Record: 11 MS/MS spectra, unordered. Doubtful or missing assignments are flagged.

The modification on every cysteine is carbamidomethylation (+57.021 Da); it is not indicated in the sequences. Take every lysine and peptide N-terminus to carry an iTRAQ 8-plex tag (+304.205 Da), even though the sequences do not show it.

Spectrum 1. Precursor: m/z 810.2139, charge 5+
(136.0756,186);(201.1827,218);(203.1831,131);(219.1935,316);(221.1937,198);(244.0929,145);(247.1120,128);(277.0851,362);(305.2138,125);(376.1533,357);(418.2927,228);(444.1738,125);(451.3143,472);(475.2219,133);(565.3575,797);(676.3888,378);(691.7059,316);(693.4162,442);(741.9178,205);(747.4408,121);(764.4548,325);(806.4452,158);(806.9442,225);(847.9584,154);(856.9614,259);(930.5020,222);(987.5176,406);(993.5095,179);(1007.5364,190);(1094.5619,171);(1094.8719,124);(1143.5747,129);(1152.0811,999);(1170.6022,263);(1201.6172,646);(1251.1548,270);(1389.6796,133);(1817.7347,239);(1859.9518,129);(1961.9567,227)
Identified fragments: y1 +K (451.3143), y2 +N (565.3575), y3 +Q (693.4162), y4 +A (764.4548), y6 +NE (1007.5364), y7 +Y (1170.6022), b1 +I (418.2927), b7 (993.5095), b9(2+) +GK (741.9178), b10(2+) +E (806.4452), b11(2+) +T (856.9614), b12(2+) +F (930.5020), b13(2+) +N (987.5176), b15(2+) +VD (1094.5619), b16(2+) +D (1152.0811), b17(2+) +V (1201.6172), b18(2+) +V (1251.1548), y3-17 (676.3888), b11-18(2+) (847.9584), b16-17(2+) (1143.5747), internal NE (244.0929), internal VM(ox) (247.1120), internal M(ox)E (277.0851), internal VM(ox)E (376.1533), internal NVDD (444.1738), internal VVM(ox)E (475.2219), imm(Y) (136.0756), tag ion (305.2138), b10(2+) isotope (806.9442)
Best hit: INSTGTDGKETFNVDDVVM(ox)EVYNEAQNK with an M+1 precursor
P(correct): 0.99
Next best: none found

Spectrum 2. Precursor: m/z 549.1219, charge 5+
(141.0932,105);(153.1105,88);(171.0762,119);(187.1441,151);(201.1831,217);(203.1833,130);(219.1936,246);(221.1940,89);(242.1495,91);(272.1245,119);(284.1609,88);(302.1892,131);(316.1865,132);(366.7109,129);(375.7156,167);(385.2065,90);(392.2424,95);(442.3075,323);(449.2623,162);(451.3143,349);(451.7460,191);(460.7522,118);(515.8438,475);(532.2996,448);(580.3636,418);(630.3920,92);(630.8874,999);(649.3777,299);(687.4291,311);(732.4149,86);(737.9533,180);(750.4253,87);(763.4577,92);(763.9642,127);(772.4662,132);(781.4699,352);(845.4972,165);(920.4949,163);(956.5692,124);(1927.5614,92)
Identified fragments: y1 +K (451.3143), y2(2+) +K (442.3075), y3(2+) +F (515.8438), y4(2+) +E (580.3636), y5(2+) +T (630.8874), y6(2+) +L (687.4291), y7(2+) +T (737.9533), y8(2+) +S (781.4699), y9(2+) +Q (845.4972), b1 +S (392.2424), b2 +G (449.2623), b4 +TV (649.3777), b5 +T (750.4253), y8-18(2+) (772.4662), b3-18 (532.2996), b5-18 (732.4149), b7-18 (920.4949), internal LQ (242.1495), internal TLT (316.1865)
Best hit: SGTVTSTLQSTLTEFKK with an M+1 precursor
P(correct): 0.99
Next best: none found

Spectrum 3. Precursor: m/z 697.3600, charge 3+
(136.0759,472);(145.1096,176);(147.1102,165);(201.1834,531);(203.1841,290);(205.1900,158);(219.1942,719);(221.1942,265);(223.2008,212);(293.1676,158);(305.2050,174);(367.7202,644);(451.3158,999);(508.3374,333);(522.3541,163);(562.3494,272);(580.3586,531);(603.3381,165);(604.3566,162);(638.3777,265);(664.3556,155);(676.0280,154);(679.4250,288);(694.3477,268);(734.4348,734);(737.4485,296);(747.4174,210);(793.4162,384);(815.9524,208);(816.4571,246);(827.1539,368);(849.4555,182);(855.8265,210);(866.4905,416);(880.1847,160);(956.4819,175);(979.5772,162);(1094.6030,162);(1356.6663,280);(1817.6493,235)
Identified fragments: y1 +K (451.3158), y2 +G (508.3374), y4 +PE (734.4348), y4(2+) (367.7202), y5 +D (849.4555), b3 +YVA (638.3777), b4 +V (737.4485), b5 +E (866.4905), b6 +L (979.5772), b7 +D (1094.6030), b9 +M(ox)D (1356.6663), precursor-64(3+) (676.0280), imm(Y) (136.0759)
Best hit: YVAVELDM(ox)DPEGK
P(correct): 0.90
Next best: none found

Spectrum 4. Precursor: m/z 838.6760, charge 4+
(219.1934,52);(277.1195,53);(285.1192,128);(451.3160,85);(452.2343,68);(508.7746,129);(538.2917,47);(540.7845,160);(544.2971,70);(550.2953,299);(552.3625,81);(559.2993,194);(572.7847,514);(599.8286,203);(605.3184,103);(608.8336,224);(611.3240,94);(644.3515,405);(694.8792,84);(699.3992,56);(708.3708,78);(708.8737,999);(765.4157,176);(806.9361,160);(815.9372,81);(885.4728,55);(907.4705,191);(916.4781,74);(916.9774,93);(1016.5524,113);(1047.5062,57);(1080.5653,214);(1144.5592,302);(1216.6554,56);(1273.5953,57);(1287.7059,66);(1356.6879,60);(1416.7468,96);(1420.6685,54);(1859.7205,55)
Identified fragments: y1 +K (451.3160), y2 +T (552.3625), y3 +M(ox) (699.3992), y6 +SNM(ox) (1047.5062), y7 +P (1144.5592), y7(2+) (572.7847), y8 +E (1273.5953), y9 +F (1420.6685), b5(2+) (452.2343), b6 +L (1016.5524), b6(2+) (508.7746), b7(2+) +T (559.2993), b8 +V (1216.6554), b8(2+) (608.8336), b9 +A (1287.7059), b9(2+) (644.3515), b10 +E (1416.7468), b10(2+) (708.8737), b11(2+) +I (765.4157), b12(2+) +T (815.9372), b14(2+) +NS (916.4781), y7-64 (1080.5653), y7-64(2+) (540.7845), y9-64 (1356.6879), b7-18(2+) (550.2953), b8-18(2+) (599.8286), b12-18(2+) (806.9361), b14-18(2+) (907.4705), internal FE (277.1195), b14(2+) isotope (916.9774)
Best hit: AFHENLTVAEITNSVFEPSNM(ox)M(ox)TK with an M+1 precursor
P(correct): 0.90
Next best: AFHENLTVAEITN(deam)SVFEPSNM(ox)M(ox)TK, probability 0.05

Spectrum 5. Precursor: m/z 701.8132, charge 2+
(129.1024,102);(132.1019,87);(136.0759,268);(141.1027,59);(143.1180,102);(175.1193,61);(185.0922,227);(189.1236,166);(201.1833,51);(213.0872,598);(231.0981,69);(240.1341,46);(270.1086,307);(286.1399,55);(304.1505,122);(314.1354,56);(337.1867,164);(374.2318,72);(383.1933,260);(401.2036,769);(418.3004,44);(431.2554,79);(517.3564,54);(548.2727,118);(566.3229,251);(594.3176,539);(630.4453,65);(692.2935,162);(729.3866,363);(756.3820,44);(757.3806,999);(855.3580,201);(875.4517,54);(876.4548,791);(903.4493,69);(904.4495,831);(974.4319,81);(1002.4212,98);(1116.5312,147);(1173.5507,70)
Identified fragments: y1 +I (132.1019), y2 +G (189.1236), y3 +D (304.1505), y4 +P (401.2036), y5 +F (548.2727), b3 +S(ph)GY (692.2935), b4 +Y (855.3580), b5 +F (1002.4212), y3-18 (286.1399), y4-18 (383.1933), b2-98 (431.2554), b3-98 (594.3176), b4-98 (757.3806), b5-98 (904.4495), b7-98 (1116.5312), b8-98 (1173.5507), a5 (974.4319), internal PD-28 (185.0922), internal PD (213.0872), internal PDG (270.1086), imm(Y) (136.0759)
Best hit: S(ph)GYYFPDGI
P(correct): 0.99
Next best: none found

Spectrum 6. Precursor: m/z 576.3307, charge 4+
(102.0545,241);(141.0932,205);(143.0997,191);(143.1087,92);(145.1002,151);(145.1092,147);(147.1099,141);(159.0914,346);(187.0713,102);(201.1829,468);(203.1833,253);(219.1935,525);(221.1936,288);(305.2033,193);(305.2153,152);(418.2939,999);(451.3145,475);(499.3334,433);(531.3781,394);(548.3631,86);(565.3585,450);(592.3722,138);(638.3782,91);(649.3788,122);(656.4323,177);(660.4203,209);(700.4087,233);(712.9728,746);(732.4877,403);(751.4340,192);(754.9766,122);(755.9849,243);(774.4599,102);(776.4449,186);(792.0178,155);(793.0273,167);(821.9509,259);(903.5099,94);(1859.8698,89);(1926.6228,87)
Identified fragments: y1 +K (451.3145), y2 +N (565.3585), y3 +W (751.4340), y4(2+) +K (592.3722), y6(2+) +TD (700.4087), y9(2+) +GGE (821.9509), b1 +L (418.2939), b2 +L (531.3781), b3 +E (660.4203), b5 +GG (774.4599), b6 +E (903.5099), b9(2+) +TDK (776.4449), internal EG (187.0713), internal TDK (649.3788), imm(E) (102.0545), imm(W) (159.0914), tag ion (305.2153)
Best hit: LLEGGETDKWNK
P(correct): 0.99
Next best: none found

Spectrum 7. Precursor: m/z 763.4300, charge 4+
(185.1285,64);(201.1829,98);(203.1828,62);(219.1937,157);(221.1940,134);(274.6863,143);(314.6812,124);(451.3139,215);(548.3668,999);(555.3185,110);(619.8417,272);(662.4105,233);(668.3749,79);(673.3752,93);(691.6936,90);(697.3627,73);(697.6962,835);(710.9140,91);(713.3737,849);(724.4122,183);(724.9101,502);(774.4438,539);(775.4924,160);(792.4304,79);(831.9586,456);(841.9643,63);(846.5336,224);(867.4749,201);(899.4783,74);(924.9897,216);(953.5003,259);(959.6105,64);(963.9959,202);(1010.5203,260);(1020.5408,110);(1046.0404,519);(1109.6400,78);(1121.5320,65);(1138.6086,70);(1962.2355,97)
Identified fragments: y1 +K (451.3139), y2 +P (548.3668), y2(2+) (274.6863), y3 +N (662.4105), y4 +L (775.4924), y5 +A (846.5336), y6 +L (959.6105), b4 (1109.6400), b4(2+) (555.3185), b5(2+) +E (619.8417), b6(2+) +P (668.3749), b7(2+) +L (724.9101), b8(2+) +V (774.4438), b9(2+) +D (831.9586), b10(2+) +A (867.4749), b11(2+) +D (924.9897), b12(2+) +G (953.5003), b13(2+) +N (1010.5203), b14(2+) +A (1046.0404), y13-18(2+) (792.4304), internal AL (185.1285)
Best hit: KQEDEPLVDADGNALALNPK with an M+1 precursor
P(correct): 0.99
Next best: none found

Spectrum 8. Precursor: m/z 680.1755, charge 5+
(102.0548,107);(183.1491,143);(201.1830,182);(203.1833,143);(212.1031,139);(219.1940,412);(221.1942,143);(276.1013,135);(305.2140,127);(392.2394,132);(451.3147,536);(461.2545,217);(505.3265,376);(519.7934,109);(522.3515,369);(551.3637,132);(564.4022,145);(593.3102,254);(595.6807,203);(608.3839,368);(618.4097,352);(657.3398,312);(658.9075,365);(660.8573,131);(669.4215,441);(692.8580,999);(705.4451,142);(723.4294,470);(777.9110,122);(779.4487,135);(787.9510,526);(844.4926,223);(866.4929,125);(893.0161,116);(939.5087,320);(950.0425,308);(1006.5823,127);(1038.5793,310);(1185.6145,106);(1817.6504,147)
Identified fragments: y1 +K (451.3147), y2 +A (522.3515), y3 +F (669.4215), y4(2+) +K (551.3637), y5(2+) +N (608.3839), y6(2+) +T (658.9075), y7(2+) +E (723.4294), y8(2+) +E (787.9510), y9(2+) +L (844.4926), y10(2+) +P (893.0161), y10(3+) (595.6807), y12(2+) +GG (950.0425), y13(2+) +L (1006.5823), b1 +S (392.2394), b2 +L (505.3265), b3 +L (618.4097), b4 +S (705.4451), b6 +SM(ox) (939.5087), b7 +V (1038.5793), b8 +M(ox) (1185.6145), internal GGP (212.1031), internal M(ox)Q (276.1013), imm(E) (102.0548), tag ion (305.2140)
Best hit: SLLSSM(ox)VM(ox)QALGGPLEETNKFAK with an M+1 precursor
P(correct): 0.99
Next best: none found

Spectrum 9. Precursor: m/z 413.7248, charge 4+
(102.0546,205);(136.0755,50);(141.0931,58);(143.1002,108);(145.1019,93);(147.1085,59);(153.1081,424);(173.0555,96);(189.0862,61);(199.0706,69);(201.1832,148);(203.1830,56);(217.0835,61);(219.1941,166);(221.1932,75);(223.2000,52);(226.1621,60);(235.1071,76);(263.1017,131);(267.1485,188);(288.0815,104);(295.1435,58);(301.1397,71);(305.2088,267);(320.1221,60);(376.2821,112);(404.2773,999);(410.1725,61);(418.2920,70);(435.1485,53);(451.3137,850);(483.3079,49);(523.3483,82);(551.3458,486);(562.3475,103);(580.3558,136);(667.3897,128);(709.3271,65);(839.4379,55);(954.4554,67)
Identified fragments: y1 +K (451.3137), y1(2+) (226.1621), y2 +E (580.3558), y3 +S (667.3897), y5 +GD (839.4379), y6 +D (954.4554), b1 +V (404.2773), b2 +F (551.3458), y2-18 (562.3475), a1 (376.2821), a2 (523.3483), internal DG (173.0555), internal SE-28 (189.0862), internal SE-18 (199.0706), internal SE (217.0835), internal FD-28 (235.1071), internal FD (263.1017), internal FF-28 (267.1485), internal DGD (288.0815), internal FF (295.1435), internal FDG (320.1221), internal FFD (410.1725), internal FDGD (435.1485), imm(E) (102.0546), tag ion (305.2088)
Best hit: VFFDGDSEK
P(correct): 0.99
Next best: none found

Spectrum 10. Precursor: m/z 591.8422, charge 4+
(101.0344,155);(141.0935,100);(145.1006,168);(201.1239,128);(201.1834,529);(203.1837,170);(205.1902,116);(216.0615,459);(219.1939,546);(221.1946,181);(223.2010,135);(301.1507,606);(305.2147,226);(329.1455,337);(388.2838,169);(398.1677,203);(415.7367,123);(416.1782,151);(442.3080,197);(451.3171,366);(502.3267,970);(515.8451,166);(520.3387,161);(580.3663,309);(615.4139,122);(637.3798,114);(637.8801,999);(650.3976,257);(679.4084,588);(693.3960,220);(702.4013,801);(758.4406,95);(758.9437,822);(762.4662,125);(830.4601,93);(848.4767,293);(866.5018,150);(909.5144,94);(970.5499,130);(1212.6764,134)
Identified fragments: no ion series assigned
Best hit: not identified

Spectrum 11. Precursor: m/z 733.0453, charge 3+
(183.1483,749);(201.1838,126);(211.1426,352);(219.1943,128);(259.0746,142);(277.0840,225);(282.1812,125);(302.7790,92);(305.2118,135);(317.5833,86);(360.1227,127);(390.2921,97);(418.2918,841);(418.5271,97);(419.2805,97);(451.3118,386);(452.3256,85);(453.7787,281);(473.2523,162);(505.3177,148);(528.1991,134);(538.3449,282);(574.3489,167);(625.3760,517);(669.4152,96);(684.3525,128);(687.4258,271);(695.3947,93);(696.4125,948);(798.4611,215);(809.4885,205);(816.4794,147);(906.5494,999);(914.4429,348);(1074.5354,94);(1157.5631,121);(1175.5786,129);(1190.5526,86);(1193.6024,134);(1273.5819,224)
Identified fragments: y1 +K (451.3118), y2 +S (538.3449), y3 +S (625.3760), y4 +A (696.4125), y5 +I (809.4885), y6 +P (906.5494), y6(2+) (453.7787), b1 +I (418.2918), b2 +S (505.3177), b5 +S(ph)IE (914.4429), b3-98 (574.3489), b4-98 (687.4258), b5-98 (816.4794), b8-98 (1193.6024), a1 (390.2921), internal PI-28 (183.1483), internal PI (211.1426), internal EM(ox)-18 (259.0746), internal EM(ox) (277.0840), internal PIA (282.1812), tag ion (305.2118)
Best hit: ISS(ph)IEM(ox)ETPIASSK
P(correct): 0.95
Next best: none found

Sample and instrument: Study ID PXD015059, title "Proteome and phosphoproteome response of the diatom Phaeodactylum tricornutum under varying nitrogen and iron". Origin (species): Phaeodactylum tricornutum. The instrument in this experiment was LTQ Orbitrap Velos.